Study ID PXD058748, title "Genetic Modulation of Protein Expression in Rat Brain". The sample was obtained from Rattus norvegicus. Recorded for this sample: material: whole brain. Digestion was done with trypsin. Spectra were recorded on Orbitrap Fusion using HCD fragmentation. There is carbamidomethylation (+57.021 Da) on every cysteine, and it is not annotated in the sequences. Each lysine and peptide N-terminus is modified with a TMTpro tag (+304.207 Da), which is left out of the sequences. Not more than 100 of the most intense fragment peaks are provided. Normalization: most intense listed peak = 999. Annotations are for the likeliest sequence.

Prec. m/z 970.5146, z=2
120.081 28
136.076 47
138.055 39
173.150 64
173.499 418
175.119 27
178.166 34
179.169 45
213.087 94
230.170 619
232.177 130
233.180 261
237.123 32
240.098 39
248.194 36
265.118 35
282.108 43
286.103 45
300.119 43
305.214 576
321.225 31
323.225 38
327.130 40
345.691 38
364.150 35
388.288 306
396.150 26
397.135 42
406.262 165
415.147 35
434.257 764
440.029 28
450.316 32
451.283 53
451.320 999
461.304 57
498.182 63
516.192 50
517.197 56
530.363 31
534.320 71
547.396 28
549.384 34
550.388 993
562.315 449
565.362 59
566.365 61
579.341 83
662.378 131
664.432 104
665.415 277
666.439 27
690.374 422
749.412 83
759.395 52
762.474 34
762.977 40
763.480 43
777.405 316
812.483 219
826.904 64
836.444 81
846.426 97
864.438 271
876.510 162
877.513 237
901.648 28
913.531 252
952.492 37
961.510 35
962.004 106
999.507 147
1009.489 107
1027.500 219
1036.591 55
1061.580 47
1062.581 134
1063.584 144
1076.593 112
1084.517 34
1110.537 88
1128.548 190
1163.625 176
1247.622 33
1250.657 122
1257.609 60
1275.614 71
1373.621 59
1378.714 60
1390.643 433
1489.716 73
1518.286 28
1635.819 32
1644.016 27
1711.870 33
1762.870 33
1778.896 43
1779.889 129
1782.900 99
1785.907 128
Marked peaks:
451.320,y1
550.388,y2
434.257,b1
305.214,whole tag
562.315,b2
1390.643,b9
690.374,b3
777.405,b4
665.415,y3
864.438,b5
913.531,y5
812.483,y4
1027.500,b6
1128.548,b7
1163.625,y7
406.262,a1
999.507,a6
662.378,a3
1250.657,y8
1076.593,y6
1009.489,b6-H2O
962.004,prec-NH3++
846.426,b5-H2O
1110.537,b7-H2O
749.412,a4
836.444,a5
1489.716,b10
534.320,a2
1275.614,b8
1378.714,y9
1257.609,b8-H2O
1373.621,b9-NH3
759.395,b4-H2O
136.076,imm(Y)
364.150,TFD internal
961.510,prec-H2O++
265.118,YT internal
1247.622,a8
237.123,YT-CO internal
120.081,imm(F)
What it could be:
* EQQSSYTFDVK: high, 99%
Mods: only the fixed ones
Bonds covered: 10 of 10
Source protein: Protocadherin 9 (Pcdh9, A0A8I5ZK96)
Organism: Rattus norvegicus
Measured neutral mass: 1939.015 Da
Order not fixed by the main ion series: none